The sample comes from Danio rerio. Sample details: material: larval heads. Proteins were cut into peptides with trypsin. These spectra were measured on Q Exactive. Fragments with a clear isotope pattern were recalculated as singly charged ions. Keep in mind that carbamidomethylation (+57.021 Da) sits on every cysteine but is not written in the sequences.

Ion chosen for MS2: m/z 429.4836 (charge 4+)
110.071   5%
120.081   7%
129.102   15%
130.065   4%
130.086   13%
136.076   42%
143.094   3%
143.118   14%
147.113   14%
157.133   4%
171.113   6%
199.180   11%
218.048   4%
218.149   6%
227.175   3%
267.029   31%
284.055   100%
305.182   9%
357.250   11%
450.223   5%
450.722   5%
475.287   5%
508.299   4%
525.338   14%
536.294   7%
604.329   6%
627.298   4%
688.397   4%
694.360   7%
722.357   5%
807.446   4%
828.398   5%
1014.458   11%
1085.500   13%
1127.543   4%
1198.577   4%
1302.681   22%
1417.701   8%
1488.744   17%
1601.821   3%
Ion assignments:
y1 147.113
y2 218.149
y3 305.182
y5 475.287
y6 604.329
y11 1302.681
y12 1417.701
y13 1488.744
y14 1601.821
b2 227.175
y1-H2O 129.102
y1-NH3 130.086
a2 199.180
internal-IREH 536.294
immonium H 110.071
immonium Y 136.076
Candidate: ILADIREHYEAVSAK, probability 50% / IIADIREHYEAVSAK, probability 50%
The I/L forms fit the peaks equally well.
Precursor neutral mass: 1713.905 Da